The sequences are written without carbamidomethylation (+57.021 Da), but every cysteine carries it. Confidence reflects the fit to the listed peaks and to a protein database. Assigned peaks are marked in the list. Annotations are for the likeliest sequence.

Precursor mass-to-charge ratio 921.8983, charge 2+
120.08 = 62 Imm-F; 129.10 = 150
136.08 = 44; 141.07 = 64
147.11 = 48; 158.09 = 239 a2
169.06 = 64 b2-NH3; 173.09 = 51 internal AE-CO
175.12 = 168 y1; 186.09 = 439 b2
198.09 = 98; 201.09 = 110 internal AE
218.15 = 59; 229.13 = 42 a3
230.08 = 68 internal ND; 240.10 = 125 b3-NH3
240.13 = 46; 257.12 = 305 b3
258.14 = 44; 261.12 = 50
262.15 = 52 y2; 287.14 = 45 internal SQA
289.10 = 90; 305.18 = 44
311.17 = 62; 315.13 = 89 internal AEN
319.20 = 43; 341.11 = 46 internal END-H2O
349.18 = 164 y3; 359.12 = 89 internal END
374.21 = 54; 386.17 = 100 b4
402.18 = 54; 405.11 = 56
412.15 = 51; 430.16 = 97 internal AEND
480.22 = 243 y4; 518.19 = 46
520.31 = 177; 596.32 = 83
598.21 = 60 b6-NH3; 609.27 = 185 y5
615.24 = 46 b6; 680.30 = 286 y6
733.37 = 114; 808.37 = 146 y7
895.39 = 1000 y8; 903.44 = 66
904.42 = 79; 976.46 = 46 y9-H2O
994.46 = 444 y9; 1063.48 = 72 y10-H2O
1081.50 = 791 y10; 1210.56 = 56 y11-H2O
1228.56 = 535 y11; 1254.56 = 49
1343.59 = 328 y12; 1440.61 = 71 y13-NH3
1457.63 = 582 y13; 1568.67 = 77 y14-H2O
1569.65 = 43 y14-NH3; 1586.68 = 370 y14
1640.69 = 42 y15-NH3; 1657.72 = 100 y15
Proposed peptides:
1. NAAENDFSVSQAEMSSR, firm
Modified residues: none
Chemical formula: C73H115N23O31S
Mass error: -1.6 ppm
Intensity explained: 83%
Stretches of unproven order: N1-A2

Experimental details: Taxonomy: Homo sapiens. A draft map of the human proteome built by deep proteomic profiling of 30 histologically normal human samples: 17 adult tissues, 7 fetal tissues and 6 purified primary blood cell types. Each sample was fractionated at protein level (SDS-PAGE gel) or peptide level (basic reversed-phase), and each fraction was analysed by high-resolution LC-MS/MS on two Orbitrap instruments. The sample: clinical group: histologically normal; time: adult; material: CD4+ T cells; extract: basic reversed-phase peptide fractionation; method: basic reversed-phase fractionation, LTQ Orbitrap Elite; fraction: 11. Method used for fragmentation: HCD.